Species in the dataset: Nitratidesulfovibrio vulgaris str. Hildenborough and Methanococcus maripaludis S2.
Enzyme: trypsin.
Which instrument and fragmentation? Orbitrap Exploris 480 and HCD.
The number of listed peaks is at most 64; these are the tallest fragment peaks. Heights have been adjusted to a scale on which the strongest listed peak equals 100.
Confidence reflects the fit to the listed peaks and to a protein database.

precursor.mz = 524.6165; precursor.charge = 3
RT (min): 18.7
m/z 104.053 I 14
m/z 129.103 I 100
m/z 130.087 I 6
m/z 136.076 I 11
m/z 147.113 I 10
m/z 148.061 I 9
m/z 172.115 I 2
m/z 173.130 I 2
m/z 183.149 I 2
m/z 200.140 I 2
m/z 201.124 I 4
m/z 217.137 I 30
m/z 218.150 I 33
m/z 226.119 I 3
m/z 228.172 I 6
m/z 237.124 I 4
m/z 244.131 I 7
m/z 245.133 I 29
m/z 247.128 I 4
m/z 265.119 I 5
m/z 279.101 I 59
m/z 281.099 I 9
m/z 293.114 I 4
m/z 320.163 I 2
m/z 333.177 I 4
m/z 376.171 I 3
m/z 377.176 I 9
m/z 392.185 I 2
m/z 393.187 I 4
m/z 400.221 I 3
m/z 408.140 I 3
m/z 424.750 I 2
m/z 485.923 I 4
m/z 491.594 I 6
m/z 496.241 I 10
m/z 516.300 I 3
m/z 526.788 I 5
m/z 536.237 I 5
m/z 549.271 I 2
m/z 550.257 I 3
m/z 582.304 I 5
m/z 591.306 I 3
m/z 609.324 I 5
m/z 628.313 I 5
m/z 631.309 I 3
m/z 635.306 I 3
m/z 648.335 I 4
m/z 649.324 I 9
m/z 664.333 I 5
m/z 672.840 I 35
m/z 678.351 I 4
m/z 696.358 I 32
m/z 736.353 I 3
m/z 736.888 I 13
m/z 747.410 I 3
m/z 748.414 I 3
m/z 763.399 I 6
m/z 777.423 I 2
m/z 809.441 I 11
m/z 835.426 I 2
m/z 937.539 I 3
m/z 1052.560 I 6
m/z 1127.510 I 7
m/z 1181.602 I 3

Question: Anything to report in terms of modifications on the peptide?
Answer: No reportable modification.

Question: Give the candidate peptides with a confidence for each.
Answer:
- VKYEDKISLYDAK [99%]

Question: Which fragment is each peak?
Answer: 129.103 -> y1-H2O, 130.087 -> y1-NH3, 136.076 -> immonium Y, 147.113 -> y1, 200.140 -> y2-H2O, 201.124 -> y2-NH3, 218.150 -> y2, 228.172 -> b2, 333.177 -> y3, 392.185 -> int LYD, 408.140 -> int YED, 491.594 -> y12(3+), 496.241 -> y4, 526.788 -> y9(2+), 536.237 -> int KYED, 582.304 -> y10-H2O(2+), 591.306 -> y10(2+), 609.324 -> y5, 635.306 -> b5, 664.333 -> y11-NH3(2+), 672.840 -> y11(2+), 678.351 -> y6-H2O, 696.358 -> y6, 736.888 -> y12(2+), 763.399 -> b6, 809.441 -> y7, 937.539 -> y8, 1052.560 -> y9, 1181.602 -> y10